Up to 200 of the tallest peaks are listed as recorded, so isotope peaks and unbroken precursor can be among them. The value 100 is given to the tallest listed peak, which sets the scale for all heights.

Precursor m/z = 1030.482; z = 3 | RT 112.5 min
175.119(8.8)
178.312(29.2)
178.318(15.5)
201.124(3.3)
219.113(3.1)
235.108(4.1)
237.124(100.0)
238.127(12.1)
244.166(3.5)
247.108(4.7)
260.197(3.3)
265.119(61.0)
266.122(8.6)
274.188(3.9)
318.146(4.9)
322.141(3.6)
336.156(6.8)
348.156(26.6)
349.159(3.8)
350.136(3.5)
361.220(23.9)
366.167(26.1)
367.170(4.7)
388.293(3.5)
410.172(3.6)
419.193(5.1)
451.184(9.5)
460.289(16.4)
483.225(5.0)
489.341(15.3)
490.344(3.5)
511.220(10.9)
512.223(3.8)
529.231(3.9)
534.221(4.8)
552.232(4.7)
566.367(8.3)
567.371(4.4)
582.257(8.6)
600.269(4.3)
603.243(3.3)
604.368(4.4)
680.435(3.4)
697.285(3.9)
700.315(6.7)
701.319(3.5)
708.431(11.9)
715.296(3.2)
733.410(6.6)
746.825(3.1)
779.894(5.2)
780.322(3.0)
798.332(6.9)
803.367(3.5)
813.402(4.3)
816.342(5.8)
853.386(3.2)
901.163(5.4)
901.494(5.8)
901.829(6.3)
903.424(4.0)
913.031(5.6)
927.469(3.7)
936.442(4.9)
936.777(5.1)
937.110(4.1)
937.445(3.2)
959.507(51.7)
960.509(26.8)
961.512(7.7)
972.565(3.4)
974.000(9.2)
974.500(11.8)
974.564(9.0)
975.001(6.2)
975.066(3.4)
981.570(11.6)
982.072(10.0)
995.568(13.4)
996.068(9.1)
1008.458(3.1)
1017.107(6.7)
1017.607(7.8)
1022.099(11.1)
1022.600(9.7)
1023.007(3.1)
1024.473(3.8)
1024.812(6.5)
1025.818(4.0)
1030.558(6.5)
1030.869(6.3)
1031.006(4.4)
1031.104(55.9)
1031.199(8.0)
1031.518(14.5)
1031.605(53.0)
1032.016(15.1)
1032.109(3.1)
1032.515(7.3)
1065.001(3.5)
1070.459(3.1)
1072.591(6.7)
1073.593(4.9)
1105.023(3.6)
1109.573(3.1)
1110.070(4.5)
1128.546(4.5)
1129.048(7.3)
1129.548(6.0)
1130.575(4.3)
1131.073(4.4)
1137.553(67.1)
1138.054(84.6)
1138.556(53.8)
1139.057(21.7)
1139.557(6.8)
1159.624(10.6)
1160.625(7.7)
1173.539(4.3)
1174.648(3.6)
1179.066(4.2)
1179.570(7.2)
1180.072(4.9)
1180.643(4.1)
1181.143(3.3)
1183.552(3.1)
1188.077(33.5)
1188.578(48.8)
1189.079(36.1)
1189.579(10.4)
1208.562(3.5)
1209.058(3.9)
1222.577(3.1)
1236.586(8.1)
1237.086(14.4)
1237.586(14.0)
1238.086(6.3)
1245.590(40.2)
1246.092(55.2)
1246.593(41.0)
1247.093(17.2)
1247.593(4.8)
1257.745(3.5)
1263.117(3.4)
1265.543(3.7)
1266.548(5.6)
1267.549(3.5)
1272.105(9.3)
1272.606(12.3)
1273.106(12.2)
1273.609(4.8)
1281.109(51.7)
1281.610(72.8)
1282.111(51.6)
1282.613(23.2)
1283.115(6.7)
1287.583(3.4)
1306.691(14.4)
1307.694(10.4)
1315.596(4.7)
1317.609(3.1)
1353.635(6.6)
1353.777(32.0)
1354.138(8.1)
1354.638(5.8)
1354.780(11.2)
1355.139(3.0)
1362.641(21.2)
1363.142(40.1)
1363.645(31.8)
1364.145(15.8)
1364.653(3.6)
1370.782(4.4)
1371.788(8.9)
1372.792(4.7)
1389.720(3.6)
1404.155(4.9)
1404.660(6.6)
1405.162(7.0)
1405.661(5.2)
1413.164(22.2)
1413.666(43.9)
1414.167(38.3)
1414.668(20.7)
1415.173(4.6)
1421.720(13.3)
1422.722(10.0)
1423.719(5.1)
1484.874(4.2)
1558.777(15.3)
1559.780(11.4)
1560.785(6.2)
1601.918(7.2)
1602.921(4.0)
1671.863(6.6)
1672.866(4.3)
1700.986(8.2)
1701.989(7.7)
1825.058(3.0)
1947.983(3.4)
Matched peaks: {"260.197": "y2 +LK", "388.293": "y3 +K", "489.341": "y4 +T", "604.368": "y5 +D", "733.410": "y6 +E", "959.507": "y8 +PE", "1072.591": "y9 +L", "1159.624": "y10 +S", "1306.691": "y11 +F", "1421.720": "y12 +N[Deamidated]", "1558.777": "y13 +H", "779.894": "y13++", "1671.863": "y14 +L", "974.000": "y16++ +FQ", "1137.553": "y19++ +PDD", "1188.077": "y20++ +T", "1245.590": "y21++ +D", "1281.109": "y22++ +A", "1362.641": "y23++ +Y", "1413.164": "y24++ +T", "265.119": "b2 +TY", "366.167": "b3 +T", "529.231": "b4 +Y", "600.269": "b5 +A", "715.296": "b6 +D", "816.342": "b7 +T", "1023.007": "y17-NH3++", "1128.546": "y19-H2O++", "1129.048": "y19-NH3++", "1179.066": "y20-H2O++", "1179.570": "y20-NH3++", "1236.586": "y21-H2O++", "1237.086": "y21-NH3++", "1272.105": "y22-H2O++", "1353.635": "y23-H2O++", "1404.155": "y24-H2O++", "247.108": "b2-H2O", "348.156": "b3-H2O", "511.220": "b4-H2O", "582.257": "b5-H2O", "697.285": "b6-H2O", "798.332": "b7-H2O", "237.124": "a2", "1024.473": "parent-H2O+++", "201.124": "int(SL)", "235.108": "int(YA)", "318.146": "int(TYA-H2O)", "336.156": "int(TYA)", "350.136": "int(YAD)", "451.184": "int(TYAD)", "603.243": "int(PDDFQ)", "700.315": "int(PEEDTK)", "238.127": "a2 isotope", "266.122": "b2 isotope", "349.159": "b3-H2O isotope", "367.170": "b3 isotope", "490.344": "y4 isotope", "512.223": "b4-H2O isotope", "701.319": "int(PEEDTK) isotope", "960.509": "y8 isotope", "961.512": "y8 2nd isotope", "974.500": "y16++ isotope", "975.001": "y16++ 2nd isotope", "1024.812": "parent-H2O+++ isotope", "1073.593": "y9 isotope", "1129.548": "y19-NH3++ isotope", "1138.054": "y19++ isotope", "1138.556": "y19++ 2nd isotope", "1139.057": "y19++ 3rd isotope", "1160.625": "y10 isotope", "1180.072": "y20-NH3++ isotope", "1188.578": "y20++ isotope", "1189.079": "y20++ 2nd isotope", "1189.579": "y20++ 3rd isotope", "1237.586": "y21-NH3++ isotope", "1238.086": "y21-NH3++ 2nd isotope", "1246.092": "y21++ isotope", "1246.593": "y21++ 2nd isotope", "1247.093": "y21++ 3rd isotope", "1272.606": "y22-H2O++ isotope", "1273.106": "y22-H2O++ 2nd isotope", "1273.609": "y22-H2O++ 3rd isotope", "1281.610": "y22++ isotope", "1282.111": "y22++ 2nd isotope", "1282.613": "y22++ 3rd isotope", "1307.694": "y11 isotope", "1354.138": "y23-H2O++ isotope", "1354.638": "y23-H2O++ 2nd isotope", "1355.139": "y23-H2O++ 3rd isotope", "1363.142": "y23++ isotope", "1363.645": "y23++ 2nd isotope", "1364.145": "y23++ 3rd isotope", "1404.660": "y24-H2O++ isotope", "1405.162": "y24-H2O++ 2nd isotope", "1405.661": "y24-H2O++ 3rd isotope", "1413.666": "y24++ isotope", "1414.167": "y24++ 2nd isotope", "1414.668": "y24++ 3rd isotope", "1422.722": "y12 isotope", "1423.719": "y12 2nd isotope", "1559.780": "y13 isotope", "1560.785": "y13 2nd isotope", "1672.866": "y14 isotope"}
Peptide: TYTYADTPDDFQLHN[Deamidated]FSLPEEDTKLK 99%
Modified residues: deamidation on N15
Formula: C139H201N31O49
Matched intensity: 71%
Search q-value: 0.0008
Protein match: Lysosomal acid glucosylceramidase (GBA1, P04062)
Species: Homo sapiens
Precursor neutral mass: 3088.424 Da
Order not shown by the fragments: T1-Y2, P8-D10, F11-Q12, P19-E20, L25-K26

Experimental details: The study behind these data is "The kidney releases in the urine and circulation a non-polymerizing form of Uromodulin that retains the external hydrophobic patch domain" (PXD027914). Material from Homo sapiens was analysed. Conditions of this sample: method: Orbitrap Fusion Lumos, trypsin digest, EThcD. Proteins were subjected to digestion with trypsin. Peptides were fragmented with HCD.